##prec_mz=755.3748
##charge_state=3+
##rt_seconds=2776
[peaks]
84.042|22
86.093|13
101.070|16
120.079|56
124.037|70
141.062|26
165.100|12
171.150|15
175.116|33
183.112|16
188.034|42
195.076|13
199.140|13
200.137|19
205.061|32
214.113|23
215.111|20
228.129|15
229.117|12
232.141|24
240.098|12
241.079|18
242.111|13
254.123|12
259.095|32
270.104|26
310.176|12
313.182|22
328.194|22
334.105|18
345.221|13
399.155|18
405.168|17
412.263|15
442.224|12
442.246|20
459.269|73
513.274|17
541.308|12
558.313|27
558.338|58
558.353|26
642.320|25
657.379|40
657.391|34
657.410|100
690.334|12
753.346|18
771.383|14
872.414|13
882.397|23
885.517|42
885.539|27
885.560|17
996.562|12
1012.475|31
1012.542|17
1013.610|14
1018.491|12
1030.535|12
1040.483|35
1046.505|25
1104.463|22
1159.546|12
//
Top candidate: [Carbamidomethyl]-M[Oxidation]EEINREEFQEVVVNIGR [85%]
PTMs: carbamidomethylation on the N-terminus and oxidation on M1
Chemical formula: C95H154N28O34S
Calculated mass: 2263.0903 Da
Explained intensity: 39%
Backbone bonds with an ion: 10 of 17
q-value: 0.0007
Species: Helicobacter pylori
Peak assignments: Q immonium = 101.070 | F immonium = 120.079 | y1 = 175.116 | b1 = 205.061 | y2-NH3 = 215.111 | y2 = 232.141 | y3-NH3 = 328.194 | b2 = 334.105 | y3 = 345.221 | b3-CH4SO = 399.155 | y4-NH3 = 442.246 | y4 = 459.269 | y5-NH3 = 541.308 | y5 = 558.338 | y6 = 657.410 | y8 = 885.517 | y9-NH3 = 996.562 | y17(2+) = 1030.535 | b8 = 1104.463

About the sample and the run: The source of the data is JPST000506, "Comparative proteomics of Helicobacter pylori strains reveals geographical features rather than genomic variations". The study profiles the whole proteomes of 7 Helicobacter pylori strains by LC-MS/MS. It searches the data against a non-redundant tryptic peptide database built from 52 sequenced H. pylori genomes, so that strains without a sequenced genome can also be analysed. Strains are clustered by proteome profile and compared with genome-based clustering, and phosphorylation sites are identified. The sample: organism: Helicobacter pylori. The protease used was trypsin.